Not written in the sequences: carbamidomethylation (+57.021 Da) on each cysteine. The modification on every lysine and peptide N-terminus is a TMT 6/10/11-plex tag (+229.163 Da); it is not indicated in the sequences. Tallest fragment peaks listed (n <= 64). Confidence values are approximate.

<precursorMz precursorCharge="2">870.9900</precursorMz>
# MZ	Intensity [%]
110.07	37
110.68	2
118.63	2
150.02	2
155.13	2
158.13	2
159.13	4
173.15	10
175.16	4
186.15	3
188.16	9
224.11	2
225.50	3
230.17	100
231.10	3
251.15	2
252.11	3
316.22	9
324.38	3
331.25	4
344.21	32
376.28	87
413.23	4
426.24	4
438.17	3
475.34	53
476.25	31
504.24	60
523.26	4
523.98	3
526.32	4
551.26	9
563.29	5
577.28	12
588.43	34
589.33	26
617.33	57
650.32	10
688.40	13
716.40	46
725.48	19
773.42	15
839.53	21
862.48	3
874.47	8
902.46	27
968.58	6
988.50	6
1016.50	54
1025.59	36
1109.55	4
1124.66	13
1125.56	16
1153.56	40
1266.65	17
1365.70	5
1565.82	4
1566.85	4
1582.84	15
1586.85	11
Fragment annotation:
* 376.28 = y1 +K
* 475.34 = y2 +V
* 588.43 = y3 +L
* 725.48 = y4 +H
* 839.53 = y5 +N
* 968.58 = y6 +E
* 1025.59 = y7 +G
* 1124.66 = y8 +V
* 344.21 = b1 +N
* 504.24 = b2 +C
* 617.33 = b3 +L
* 716.40 = b4 +V
* 773.42 = b5 +G
* 902.46 = b6 +E
* 1016.50 = b7 +N
* 1153.56 = b8 +H
* 577.28 = b8^2
* 1266.65 = b9 +L
* 316.22 = a1
* 476.25 = a2
* 589.33 = a3
* 688.40 = a4
* 988.50 = a7
* 1125.56 = a8
* 862.48 = prec-NH3^2
* 224.11 = internal NH-CO
* 251.15 = internal HL
* 252.11 = internal NH
* 438.17 = internal GENH
* 110.07 = imm(H)
* 230.17 = intact tag
Top candidate: NCLVGENHLVK
Estimated confidence: probable
Mods: only the fixed ones
Chemical formula: C70[13C]8H131N19[15N]2O21S
Error: -6.0 ppm
Intensity explained: 86%
Backbone bonds with an ion: 10 of 10
Protein: Tyrosine-protein kinase ABL1 (ABL1, P00519)
Residues: 368-378
Neutral mass: 1739.965 Da
Residues whose order the peaks leave open: none

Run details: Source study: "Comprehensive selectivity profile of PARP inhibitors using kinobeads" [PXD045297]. The sample under study is from Homo sapiens. Experimental condition: material: lysate mix of HEK293, K-562, HepG2 cells and placenta; method: kinobeads pull-down, TMT labelled. The proteins were cleaved with trypsin.